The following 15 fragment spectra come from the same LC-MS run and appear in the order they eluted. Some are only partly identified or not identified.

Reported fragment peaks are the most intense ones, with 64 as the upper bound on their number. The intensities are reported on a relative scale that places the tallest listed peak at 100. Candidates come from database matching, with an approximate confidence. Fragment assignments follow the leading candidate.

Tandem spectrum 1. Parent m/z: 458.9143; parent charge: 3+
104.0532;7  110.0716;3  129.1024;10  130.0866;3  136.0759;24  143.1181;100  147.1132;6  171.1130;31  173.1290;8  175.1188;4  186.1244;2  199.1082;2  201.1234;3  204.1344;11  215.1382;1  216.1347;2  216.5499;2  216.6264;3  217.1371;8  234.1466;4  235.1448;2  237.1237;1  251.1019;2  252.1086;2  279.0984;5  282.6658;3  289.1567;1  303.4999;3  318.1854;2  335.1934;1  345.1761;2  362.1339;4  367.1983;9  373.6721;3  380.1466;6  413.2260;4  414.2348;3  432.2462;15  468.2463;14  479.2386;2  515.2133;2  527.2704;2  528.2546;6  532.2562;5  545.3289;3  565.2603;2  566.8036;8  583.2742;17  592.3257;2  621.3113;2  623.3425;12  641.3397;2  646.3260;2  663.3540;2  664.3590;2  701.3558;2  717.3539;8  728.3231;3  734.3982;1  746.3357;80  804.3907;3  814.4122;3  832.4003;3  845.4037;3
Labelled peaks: 175.1188 y1+ +R, 413.2260 y3+ +TH, 528.2546 y4+ +N[Deamidated], 641.3397 y5+ +L, 479.2386 b4+, 592.3257 b5+ +I, 663.3540 b6+ +A, 734.3982 b7+ +A, 646.3260 b6-NH3+, 110.0716 H immonium
Peptide: INHNIAALN[Deamidated]THR, probability 85%
Precursor error: +3.4 ppm
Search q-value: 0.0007

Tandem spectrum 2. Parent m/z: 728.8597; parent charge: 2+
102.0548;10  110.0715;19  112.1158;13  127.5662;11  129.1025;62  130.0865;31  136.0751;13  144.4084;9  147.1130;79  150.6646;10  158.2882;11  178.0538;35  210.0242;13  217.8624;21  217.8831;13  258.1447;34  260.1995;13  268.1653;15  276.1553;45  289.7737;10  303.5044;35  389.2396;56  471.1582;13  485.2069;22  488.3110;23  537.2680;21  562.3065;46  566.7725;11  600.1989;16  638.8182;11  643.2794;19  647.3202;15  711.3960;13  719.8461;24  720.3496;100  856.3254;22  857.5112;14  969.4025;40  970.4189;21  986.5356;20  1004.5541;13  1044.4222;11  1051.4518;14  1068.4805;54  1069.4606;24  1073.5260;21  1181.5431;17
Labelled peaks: 147.1130 y1+ +K, 276.1553 y2+ +E, 389.2396 y3+ +L, 488.3110 y4+ +V, 857.5112 y7+ +QQL, 986.5356 y8+ +E, 562.3065 y9++ +H, 471.1582 b3+ +W[Dioxidation]DH, 600.1989 b4+ +E, 856.3254 b6+ +QQ, 969.4025 b7+ +L, 485.2069 b7++, 1068.4805 b8+ +V, 1181.5431 b9+ +L, 129.1025 y1-H2O+, 130.0865 y1-NH3+, 258.1447 y2-H2O+, 1051.4518 b8-NH3+, 719.8461 p-H2O++, 720.3496 p-NH3++, 102.0548 E immonium, 110.0715 H immonium
Peptide: W[Dioxidation]DHEQQLVLEK, probability 90%
Precursor error: +3.7 ppm
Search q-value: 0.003

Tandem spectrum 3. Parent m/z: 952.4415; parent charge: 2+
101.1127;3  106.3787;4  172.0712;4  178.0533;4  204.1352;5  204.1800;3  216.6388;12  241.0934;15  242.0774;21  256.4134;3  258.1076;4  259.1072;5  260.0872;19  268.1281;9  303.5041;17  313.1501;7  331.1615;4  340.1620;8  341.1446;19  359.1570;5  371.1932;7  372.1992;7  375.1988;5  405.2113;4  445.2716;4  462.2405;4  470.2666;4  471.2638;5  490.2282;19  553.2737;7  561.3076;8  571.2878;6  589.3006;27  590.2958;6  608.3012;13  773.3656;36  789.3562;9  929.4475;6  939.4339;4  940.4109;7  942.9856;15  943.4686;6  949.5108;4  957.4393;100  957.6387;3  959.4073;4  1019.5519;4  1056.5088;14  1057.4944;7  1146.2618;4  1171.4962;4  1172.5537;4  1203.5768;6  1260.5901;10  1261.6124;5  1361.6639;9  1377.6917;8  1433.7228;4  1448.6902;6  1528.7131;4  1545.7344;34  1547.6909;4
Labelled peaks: 204.1352 y2+ +GK, 375.1988 y4+ +GN, 490.2282 y5+ +D, 789.3562 y8+ +GNQ, 957.4393 y10+ +PA, 1056.5088 y11+ +V, 1203.5768 y12+ +F, 1260.5901 y13+ +G, 1361.6639 y14+ +T, 1448.6902 y15+ +S, 1545.7344 y16+ +P, 773.3656 y16++, 260.0872 b3+ +N[Deamidated]GS, 359.1570 b4+ +V, 1172.5537 b13+, 939.4339 y10-H2O+, 940.4109 y10-NH3+, 1528.7131 y16-NH3+, 242.0774 b3-H2O+, 341.1446 b4-H2O+, 929.4475 b10-H2O+, 331.1615 a4+, 172.0712 internal-GN, 340.1620 internal-PAGN, 371.1932 internal-SVPS, 405.2113 internal-TGFV, 589.3006 internal-PSTGFV
Peptide: N[Deamidated]GSVPSTGFVPAGNQDGNGK, probability 85%
Precursor error: -1.2 ppm
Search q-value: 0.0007

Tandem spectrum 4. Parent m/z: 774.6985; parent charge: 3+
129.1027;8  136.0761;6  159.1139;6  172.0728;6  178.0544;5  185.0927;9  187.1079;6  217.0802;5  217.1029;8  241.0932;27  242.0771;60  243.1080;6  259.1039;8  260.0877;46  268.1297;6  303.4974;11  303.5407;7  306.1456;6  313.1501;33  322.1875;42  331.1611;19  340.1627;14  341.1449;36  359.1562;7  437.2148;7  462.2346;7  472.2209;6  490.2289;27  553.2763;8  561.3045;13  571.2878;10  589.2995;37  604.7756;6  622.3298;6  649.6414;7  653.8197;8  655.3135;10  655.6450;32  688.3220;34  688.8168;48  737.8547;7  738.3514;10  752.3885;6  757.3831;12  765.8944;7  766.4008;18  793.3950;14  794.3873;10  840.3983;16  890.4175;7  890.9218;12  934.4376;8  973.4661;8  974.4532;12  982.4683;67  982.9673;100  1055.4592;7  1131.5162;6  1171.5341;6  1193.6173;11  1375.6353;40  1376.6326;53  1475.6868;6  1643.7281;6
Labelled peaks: 322.1875 y2+ +FR, 437.2148 y3+ +D, 622.3298 y5+ +GK, 793.3950 y7+ +GN, 604.7756 y11++, 1376.6326 y13+ +PA, 688.8168 y13++, 1475.6868 y14+ +V, 738.3514 y14++, 840.3983 y16++ +GF, 890.9218 y17++ +T, 934.4376 y18++ +S, 982.9673 y19++ +P, 172.0728 b2+ +NG, 259.1039 b3+ +S, 890.4175 y8-H2O+, 974.4532 y19-NH3++, 241.0932 b3-H2O+, 242.0771 b3-NH3+, 340.1627 b4-H2O+, 341.1449 b4-NH3+, 159.1139 internal-SV-CO, 185.0927 internal-PS, 187.1079 internal-SV, 306.1456 internal-TGF, 490.2289 internal-PSTGF, 589.2995 internal-PSTGFV
Peptide: NGSVPSTGFVPAGN[Deamidated]QDGNGKDFR, probability 40% / NGSVPSTGFVPAGNQ[Deamidated]DGNGKDFR, probability 30% / NGSVPSTGFVPAGNQDGN[Deamidated]GKDFR, probability 20%

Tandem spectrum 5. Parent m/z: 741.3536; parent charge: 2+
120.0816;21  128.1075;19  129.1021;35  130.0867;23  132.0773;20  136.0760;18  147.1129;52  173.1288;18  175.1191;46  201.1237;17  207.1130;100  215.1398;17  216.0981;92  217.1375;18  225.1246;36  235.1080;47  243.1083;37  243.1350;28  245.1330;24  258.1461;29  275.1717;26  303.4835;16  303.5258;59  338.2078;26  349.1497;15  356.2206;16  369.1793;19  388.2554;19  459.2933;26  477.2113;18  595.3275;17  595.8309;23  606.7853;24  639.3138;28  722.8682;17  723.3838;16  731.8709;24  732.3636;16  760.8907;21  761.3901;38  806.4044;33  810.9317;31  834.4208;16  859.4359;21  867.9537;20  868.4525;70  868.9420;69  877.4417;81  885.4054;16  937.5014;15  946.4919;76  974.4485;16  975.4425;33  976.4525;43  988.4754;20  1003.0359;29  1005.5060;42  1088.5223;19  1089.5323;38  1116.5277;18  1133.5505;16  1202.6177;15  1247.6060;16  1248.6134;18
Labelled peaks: 147.1129 y1+ +K, 275.1717 y2+ +Q, 388.2554 y3+ +L, 459.2933 y4+ +A, 806.4044 y6+ +W[Dioxidation]E, 877.4417 y7+ +A, 1005.5060 y8+ +Q, 1133.5505 y9+ +Q, 1247.6060 y10+ +N, 235.1080 b2+ +SF, 349.1497 b3+ +N, 477.2113 b4+ +Q, 129.1021 y1-H2O+, 130.0867 y1-NH3+, 258.1461 y2-NH3+, 859.4359 y7-H2O+, 988.4754 y8-NH3+, 1116.5277 y9-NH3+, 207.1130 a2+, 120.0816 F immonium, 1248.6134 y10+ M+1
Peptide: SFNQQAW[Dioxidation]EALQK, probability 90%
Precursor error: -1.4 ppm
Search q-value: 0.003

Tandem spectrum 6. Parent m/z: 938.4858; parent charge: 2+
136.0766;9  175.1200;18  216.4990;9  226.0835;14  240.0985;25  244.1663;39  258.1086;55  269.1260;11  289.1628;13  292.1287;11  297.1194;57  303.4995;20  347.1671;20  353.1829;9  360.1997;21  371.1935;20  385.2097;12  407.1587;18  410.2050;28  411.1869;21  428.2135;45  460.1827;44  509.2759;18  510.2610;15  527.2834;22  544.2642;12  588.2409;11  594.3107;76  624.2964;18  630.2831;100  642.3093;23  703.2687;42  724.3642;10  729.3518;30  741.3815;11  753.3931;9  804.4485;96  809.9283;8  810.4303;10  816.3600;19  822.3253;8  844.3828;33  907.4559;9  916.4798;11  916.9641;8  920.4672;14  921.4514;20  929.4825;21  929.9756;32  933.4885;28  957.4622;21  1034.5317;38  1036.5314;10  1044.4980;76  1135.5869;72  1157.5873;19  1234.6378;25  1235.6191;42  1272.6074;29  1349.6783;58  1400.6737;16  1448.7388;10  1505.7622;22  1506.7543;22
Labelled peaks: 175.1200 y1+ +R, 289.1628 y2+ +N, 360.1997 y3+ +A, 594.3107 y5+ +PH, 804.4485 y7+ +PL, 933.4885 y8+ +E, 1034.5317 y9+ +T, 1135.5869 y10+ +T, 1234.6378 y11+ +V, 1349.6783 y12+ +D, 1448.7388 y13+ +V, 1505.7622 y14+ +G, 753.3931 y14++, 809.9283 y15++ +L, 258.1086 b2+ +[Acetyl]-TN, 371.1935 b3+ +L, 428.2135 b4+ +G, 527.2834 b5+ +V, 642.3093 b6+ +D, 741.3815 b7+ +V, 240.0985 b2-H2O+, 353.1829 b3-H2O+, 410.2050 b4-H2O+, 411.1869 b4-NH3+, 509.2759 b5-H2O+, 510.2610 b5-NH3+, 624.2964 b6-H2O+, 929.4825 p-H2O++, 929.9756 p-NH3++, 385.2097 internal-LGVD, 810.4303 y15++ M+1, 1506.7543 y14+ M+1
Peptide: [Acetyl]-TNLGVDVTTEPLPHANR, probability 65%

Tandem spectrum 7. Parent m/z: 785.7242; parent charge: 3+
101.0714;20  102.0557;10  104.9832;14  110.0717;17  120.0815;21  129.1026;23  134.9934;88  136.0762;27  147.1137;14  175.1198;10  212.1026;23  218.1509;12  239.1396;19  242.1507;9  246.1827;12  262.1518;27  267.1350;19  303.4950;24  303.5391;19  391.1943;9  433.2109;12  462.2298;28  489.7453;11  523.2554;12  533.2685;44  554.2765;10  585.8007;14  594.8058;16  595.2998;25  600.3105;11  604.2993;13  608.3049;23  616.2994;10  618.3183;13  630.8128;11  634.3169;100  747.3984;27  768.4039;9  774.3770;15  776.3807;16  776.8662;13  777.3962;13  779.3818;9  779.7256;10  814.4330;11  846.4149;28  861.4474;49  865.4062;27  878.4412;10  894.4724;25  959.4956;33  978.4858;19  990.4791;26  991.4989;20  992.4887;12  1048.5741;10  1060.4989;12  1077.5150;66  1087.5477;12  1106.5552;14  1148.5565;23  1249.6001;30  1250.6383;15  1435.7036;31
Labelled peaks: 175.1198 y1+ +R, 262.1518 y2+ +S, 391.1943 y3+ +E, 462.2298 y4+ +A, 533.2685 y5+ +A, 267.1350 y5++, 634.3169 y6+ +T, 747.3984 y7+ +L, 861.4474 y8+ +N, 990.4791 y9+ +E, 1077.5150 y10+ +S, 1148.5565 y11+ +A, 1249.6001 y12+ +T, 212.1026 b3++ +[Carbamyl]-LEH, 865.4062 b7+, 433.2109 b7++, 978.4858 b8+ +L, 489.7453 b8++, 1106.5552 b9+ +Q, 604.2993 b10++ +T, 616.2994 y6-H2O+, 1060.4989 y10-NH3+, 595.2998 b10-H2O++, 630.8128 b11-H2O++, 129.1026 a1+, 779.7256 p-H2O+++, 242.1507 internal-LQ, 101.0714 Q immonium, 102.0557 E immonium, 110.0717 H immonium
Peptide: [Carbamyl]-LEHTINNLQTASENLTAAESR, probability 50%

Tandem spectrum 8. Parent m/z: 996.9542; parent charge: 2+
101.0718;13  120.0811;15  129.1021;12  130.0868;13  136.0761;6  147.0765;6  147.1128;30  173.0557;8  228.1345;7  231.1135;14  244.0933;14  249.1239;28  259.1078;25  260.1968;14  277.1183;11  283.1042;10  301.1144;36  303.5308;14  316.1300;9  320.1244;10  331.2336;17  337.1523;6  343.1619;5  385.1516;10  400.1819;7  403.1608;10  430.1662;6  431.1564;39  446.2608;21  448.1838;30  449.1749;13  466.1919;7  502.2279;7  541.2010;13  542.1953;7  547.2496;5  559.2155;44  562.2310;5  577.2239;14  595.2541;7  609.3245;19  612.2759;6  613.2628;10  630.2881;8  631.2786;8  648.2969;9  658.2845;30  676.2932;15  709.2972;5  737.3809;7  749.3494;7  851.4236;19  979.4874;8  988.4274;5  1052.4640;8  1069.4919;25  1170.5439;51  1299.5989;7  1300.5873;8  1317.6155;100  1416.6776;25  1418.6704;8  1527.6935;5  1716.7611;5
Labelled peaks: 147.1128 y1+ +K, 260.1968 y2+ +I, 331.2336 y3+ +A, 446.2608 y4+ +D, 609.3245 y5+ +Y, 737.3809 y6+ +Q, 851.4236 y7+ +N, 1069.4919 y8+ +W[Dioxidation], 1170.5439 y9+ +T, 1317.6155 y10+ +F, 1416.6776 y11+ +V, 277.1183 b2+ +EF, 577.2239 b5+ +GDQ, 676.2932 b6+ +V, 129.1021 y1-H2O+, 130.0868 y1-NH3+, 1052.4640 y8-NH3+, 1299.5989 y10-H2O+, 1300.5873 y10-NH3+, 259.1078 b2-H2O+, 316.1300 b3-H2O+, 431.1564 b4-H2O+, 559.2155 b5-H2O+, 658.2845 b6-H2O+, 249.1239 a2+, 648.2969 a6+, 173.0557 internal-GD, 228.1345 internal-QV, 244.0933 internal-DQ, 301.1144 internal-GDQ, 320.1244 internal-TW[Dioxidation], 343.1619 internal-DQV, 400.1819 internal-GDQV, 448.1838 internal-FGDQ, 101.0718 Q immonium, 120.0811 F immonium, 136.0761 Y immonium
Peptide: EFGDQVFTW[Dioxidation]NQYDAIK, probability 90%
Precursor error: +1.9 ppm
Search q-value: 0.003

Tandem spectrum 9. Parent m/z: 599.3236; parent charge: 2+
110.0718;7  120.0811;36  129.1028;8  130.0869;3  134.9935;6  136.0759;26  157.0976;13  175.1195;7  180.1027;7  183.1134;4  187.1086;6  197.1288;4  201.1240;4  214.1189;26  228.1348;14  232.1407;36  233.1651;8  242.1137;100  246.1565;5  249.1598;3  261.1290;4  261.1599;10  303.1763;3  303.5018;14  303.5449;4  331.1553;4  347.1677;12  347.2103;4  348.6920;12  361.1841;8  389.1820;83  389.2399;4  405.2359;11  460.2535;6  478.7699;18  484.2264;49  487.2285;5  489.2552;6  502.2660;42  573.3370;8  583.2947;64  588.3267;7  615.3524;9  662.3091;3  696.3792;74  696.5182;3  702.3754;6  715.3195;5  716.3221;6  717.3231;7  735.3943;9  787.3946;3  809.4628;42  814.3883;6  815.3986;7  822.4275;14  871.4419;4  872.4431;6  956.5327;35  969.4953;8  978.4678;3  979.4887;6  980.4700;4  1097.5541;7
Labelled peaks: 175.1195 y1+ +R, 232.1407 y2+ +G, 347.1677 y3+ +D, 484.2264 y4+ +H, 583.2947 y5+ +V, 696.3792 y6+ +L, 348.6920 y6++, 809.4628 y7+ +L, 405.2359 y7++, 956.5327 y8+ +F, 478.7699 y8++, 242.1137 b3+ +[Formyl]-GGV, 389.1820 b4+ +F, 502.2660 b5+ +L, 615.3524 b6+ +L, 214.1189 a3+, 361.1841 a4+, 129.1028 internal-GV-CO, 157.0976 internal-GV, 233.1651 internal-FL-CO, 261.1599 internal-FL, 110.0718 H immonium, 120.0811 F immonium
Peptide: [Formyl]-GGVFLLVHDGR, probability 85%
Precursor error: +2.0 ppm
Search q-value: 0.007

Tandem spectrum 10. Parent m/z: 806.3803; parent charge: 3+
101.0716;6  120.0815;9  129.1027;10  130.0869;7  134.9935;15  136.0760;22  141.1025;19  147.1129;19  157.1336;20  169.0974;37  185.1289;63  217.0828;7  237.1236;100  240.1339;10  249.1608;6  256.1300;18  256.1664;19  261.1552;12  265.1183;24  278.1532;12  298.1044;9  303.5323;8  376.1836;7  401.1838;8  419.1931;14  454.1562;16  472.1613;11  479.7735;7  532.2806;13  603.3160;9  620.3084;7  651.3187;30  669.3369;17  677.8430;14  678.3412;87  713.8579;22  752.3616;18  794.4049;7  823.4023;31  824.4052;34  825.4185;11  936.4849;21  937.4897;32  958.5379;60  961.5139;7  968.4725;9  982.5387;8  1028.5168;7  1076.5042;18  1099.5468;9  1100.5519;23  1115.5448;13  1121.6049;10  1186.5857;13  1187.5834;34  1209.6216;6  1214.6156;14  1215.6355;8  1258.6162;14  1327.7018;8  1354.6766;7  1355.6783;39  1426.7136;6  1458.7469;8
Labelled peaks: 147.1129 y1+ +K, 261.1552 y3+ +GG, 376.1836 y4+ +D, 620.3084 y6+ +LM, 1028.5168 y10+, 1115.5448 y11+ +S, 1214.6156 y12+ +V, 1327.7018 y13+ +I, 1458.7469 y14+ +M, 968.4725 y18++, 1076.5042 y20++ +SE, 265.1183 b2+ +TY, 129.1027 y1-H2O+, 130.0869 y1-NH3+, 237.1236 a2+, 101.0716 Q immonium, 120.0815 F immonium, 136.0760 Y immonium
Peptide: TYSESDFQMIVSGHTLLMDGGK via the M+1 peak, probability 99%
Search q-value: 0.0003

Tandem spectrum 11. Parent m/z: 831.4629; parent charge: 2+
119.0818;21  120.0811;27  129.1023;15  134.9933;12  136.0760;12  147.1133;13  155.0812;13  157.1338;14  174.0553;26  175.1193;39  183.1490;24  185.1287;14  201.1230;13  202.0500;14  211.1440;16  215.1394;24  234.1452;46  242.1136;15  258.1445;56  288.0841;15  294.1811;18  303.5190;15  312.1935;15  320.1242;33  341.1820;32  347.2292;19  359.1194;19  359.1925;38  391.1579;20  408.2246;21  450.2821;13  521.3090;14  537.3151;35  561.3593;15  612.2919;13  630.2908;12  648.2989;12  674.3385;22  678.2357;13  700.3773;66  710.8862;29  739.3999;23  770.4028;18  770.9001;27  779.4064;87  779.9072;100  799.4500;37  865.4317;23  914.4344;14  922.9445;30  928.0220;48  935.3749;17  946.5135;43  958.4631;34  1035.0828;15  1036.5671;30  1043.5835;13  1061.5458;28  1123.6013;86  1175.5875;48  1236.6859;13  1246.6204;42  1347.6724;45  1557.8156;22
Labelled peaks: 147.1133 y1+ +K, 234.1452 y2+ +S, 347.2292 y3+ +I, 561.3593 y5+ +TL, 1036.5671 y9+, 1123.6013 y10+ +S, 1236.6859 y11+ +I, 710.8862 y13++ +PS, 739.3999 y14++ +G, 185.1287 b2+ +LA, 129.1023 y1-H2O+, 408.2246 b5-H2O+, 521.3090 b6-H2O+, 157.1338 a2+
Peptide: LAGPSISGW[Dioxidation]TVTLISK, probability 85%
Precursor error: +4.6 ppm
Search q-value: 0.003

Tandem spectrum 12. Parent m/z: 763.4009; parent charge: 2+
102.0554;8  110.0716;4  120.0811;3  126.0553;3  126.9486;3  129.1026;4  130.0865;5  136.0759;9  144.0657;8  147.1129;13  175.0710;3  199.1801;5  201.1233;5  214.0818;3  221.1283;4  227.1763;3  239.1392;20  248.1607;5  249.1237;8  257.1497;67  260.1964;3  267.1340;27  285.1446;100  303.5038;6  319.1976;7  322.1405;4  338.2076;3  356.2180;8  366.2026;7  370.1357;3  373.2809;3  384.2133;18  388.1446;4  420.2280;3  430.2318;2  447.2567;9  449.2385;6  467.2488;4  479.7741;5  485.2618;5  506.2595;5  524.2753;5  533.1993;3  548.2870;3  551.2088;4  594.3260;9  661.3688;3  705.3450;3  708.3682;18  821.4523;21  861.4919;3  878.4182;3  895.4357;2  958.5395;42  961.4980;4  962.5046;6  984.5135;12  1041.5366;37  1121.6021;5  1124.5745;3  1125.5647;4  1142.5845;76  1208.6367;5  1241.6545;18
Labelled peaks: 147.1129 y1+ +K, 248.1607 y2+ +T, 319.1976 y3+ +A, 447.2567 y4+ +Q, 594.3260 y5+ +F, 708.3682 y6+ +N, 821.4523 y7+ +L, 984.5135 y8+ +Y, 1041.5366 y9+ +G, 1142.5845 y10+ +T, 1241.6545 y11+ +V, 285.1446 b2+ +[Acetyl]-EL, 384.2133 b3+ +V, 485.2618 b4+ +T, 705.3450 b6+ +GY, 129.1026 y1-H2O+, 130.0865 y1-NH3+, 430.2318 y4-NH3+, 1124.5745 y10-H2O+, 1125.5647 y10-NH3+, 267.1340 b2-H2O+, 366.2026 b3-H2O+, 467.2488 b4-H2O+, 524.2753 b5-H2O+, 144.0657 a1+, 257.1497 a2+, 356.2180 a3+, 201.1233 internal-VT, 322.1405 internal-TGY, 102.0554 E immonium, 120.0811 F immonium, 136.0759 Y immonium
Peptide: [Acetyl]-ELVTGYLNFQATK, probability 60%

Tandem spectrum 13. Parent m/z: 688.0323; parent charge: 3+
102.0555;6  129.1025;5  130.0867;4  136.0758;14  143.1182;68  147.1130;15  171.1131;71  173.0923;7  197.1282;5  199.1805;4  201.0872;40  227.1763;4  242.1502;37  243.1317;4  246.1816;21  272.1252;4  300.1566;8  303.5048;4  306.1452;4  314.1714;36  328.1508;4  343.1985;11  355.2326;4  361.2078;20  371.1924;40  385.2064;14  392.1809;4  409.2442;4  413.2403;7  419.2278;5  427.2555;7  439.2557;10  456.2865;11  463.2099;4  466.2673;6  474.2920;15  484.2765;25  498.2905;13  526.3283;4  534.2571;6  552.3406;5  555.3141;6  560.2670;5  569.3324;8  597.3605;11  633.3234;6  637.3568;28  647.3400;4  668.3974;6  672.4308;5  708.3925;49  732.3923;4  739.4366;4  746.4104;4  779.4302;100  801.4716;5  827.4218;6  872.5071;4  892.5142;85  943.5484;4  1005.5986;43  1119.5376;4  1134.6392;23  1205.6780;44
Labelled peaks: no assignments
Peptide: unassigned

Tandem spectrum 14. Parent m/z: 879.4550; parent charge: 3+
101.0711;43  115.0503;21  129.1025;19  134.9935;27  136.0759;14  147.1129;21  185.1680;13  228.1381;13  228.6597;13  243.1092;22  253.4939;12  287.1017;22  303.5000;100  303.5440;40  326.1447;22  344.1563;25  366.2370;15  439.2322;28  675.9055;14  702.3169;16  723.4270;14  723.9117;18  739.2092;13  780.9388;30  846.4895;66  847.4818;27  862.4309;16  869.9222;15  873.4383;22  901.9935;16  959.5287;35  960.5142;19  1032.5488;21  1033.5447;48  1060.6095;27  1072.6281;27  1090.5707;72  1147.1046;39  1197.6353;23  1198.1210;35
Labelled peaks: 846.4895 y7+, 1060.6095 y9+ +TL, 723.4270 y13++, 780.9388 y14++ +N[Deamidated], 901.9935 y16++ +LE, 959.5287 y17++ +D, 1090.5707 y19++ +DF, 1147.1046 y20++ +I, 1197.6353 y21++ +T, 115.0503 b2+ +GG, 243.1092 b3+ +Q, 344.1563 b4+ +T, 326.1447 b4-H2O+, 439.2322 b5-H2O+, 702.3169 b7-NH3+, 873.4383 p-H2O+++, 101.0711 Q immonium
Peptide: GGQTIDFDLEN[Deamidated]GTKVTLPIFNTVR, probability 85%
Precursor error: -2.3 ppm
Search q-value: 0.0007

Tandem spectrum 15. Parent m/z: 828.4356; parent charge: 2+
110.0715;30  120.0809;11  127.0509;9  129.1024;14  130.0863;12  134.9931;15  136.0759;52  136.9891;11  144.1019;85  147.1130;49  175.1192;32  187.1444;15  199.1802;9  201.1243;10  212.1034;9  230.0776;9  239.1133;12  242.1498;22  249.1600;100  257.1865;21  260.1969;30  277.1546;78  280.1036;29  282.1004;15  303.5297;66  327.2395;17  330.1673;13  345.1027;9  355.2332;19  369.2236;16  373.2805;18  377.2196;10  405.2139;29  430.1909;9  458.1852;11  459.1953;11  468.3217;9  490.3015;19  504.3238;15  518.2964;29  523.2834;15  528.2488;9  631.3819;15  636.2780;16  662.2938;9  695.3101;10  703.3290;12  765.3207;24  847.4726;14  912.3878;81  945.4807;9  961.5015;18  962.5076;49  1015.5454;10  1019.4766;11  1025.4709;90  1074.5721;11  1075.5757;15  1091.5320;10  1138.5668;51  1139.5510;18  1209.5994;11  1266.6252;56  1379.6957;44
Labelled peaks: 175.1192 y1+ +R, 636.2780 y5+, 765.3207 y6+ +E, 912.3878 y7+ +F, 1025.4709 y8+ +L, 1138.5668 y9+ +I, 1209.5994 y10+ +A, 1266.6252 y11+ +G, 1379.6957 y12+ +L, 277.1546 b2+ +YI, 518.2964 b5+ +LGA, 631.3819 b6+ +I, 249.1600 a2+, 490.3015 a5+, 242.1498 internal-LGA, 355.2332 internal-ILGA, 120.0809 F immonium, 136.0759 Y immonium
Peptide: YILGAILFENTMN[Deamidated]R, probability 55% / YILGAILFEN[Deamidated]TMNR, probability 30%

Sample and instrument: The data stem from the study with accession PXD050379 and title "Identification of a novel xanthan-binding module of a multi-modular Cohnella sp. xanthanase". Sample from Cohnella sp. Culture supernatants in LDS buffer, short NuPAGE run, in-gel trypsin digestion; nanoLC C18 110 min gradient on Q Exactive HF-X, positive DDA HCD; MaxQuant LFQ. The sample: strain: 56 VKM B-36720; genome: JAZDQE000000000; material: culture supernatant (secretome); extract: in-gel tryptic digest. The enzyme used for digestion was trypsin. Tandem mass spectra were obtained by HCD.